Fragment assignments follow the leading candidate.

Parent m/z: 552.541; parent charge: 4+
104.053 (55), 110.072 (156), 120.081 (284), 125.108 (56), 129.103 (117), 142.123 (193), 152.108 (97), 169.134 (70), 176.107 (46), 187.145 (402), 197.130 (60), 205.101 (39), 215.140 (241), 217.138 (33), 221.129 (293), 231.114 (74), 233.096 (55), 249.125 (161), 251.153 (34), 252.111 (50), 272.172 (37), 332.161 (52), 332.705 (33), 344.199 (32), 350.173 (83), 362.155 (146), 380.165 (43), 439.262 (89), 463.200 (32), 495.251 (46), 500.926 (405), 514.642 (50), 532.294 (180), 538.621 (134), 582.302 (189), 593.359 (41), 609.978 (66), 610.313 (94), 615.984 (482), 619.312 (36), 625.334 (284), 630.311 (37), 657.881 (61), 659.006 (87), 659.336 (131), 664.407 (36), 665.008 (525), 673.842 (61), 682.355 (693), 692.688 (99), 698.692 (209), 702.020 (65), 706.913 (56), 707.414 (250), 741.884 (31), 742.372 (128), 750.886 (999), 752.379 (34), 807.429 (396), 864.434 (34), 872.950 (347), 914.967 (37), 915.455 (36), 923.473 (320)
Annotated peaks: y2+ = 272.17; y5+ = 664.41; y5++ = 332.71; y7++ = 439.26; y9++ = 532.29; y10++ = 625.33; y11++ = 682.36; y12++ = 750.89; y12+++ = 500.93; y13++ = 807.43; y13+++ = 538.62; y14++ = 872.95; y14+++ = 582.30; y15++ = 923.47; y15+++ = 615.98; y16+++ = 665.01; y17+++ = 698.69; b2+ = 215.14; y11-NH3++ = 673.84; y12-H2O++ = 741.88; y12-NH3++ = 742.37; y14-NH3++ = 864.43; y15-NH3++ = 914.97; b2-H2O+ = 197.13; b3-H2O+ = 344.20; a2+ = 187.15; int. TM-CO = 205.10; int. TF-CO = 221.13; int. TF-H2O = 231.11; int. TM = 233.10; int. TF = 249.13; int. IH = 251.15; int. HN = 252.11; int. TFT-H2O = 332.16; int. TFT = 350.17; int. FTM-H2O = 362.16; int. FTM = 380.17; imm M = 104.05; imm H = 110.07; imm F = 120.08
First choice: LTFTMIHNWGENVHVRPR - 0.99
Bonds covered: 12 of 17; From protein: SUF system FeS cluster assembly SufBD core domain-containing protein (MMP1169, Q6LY24); Species: Methanococcus maripaludis; Neutral mass: 2206.135 Da; Stretches of unproven order: G10-E11, N12-V13, H14-R16, P17-R18

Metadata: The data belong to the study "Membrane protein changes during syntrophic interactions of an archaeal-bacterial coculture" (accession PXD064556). Species listed for the study: Nitratidesulfovibrio vulgaris str. Hildenborough and Methanococcus maripaludis S2. Sample details: material: whole cells; medium: CCMA medium, anaerobic, 37 °C; time: stationary phase. Protease used: trypsin. MS2 spectra: HCD, acquired on Orbitrap Exploris 480.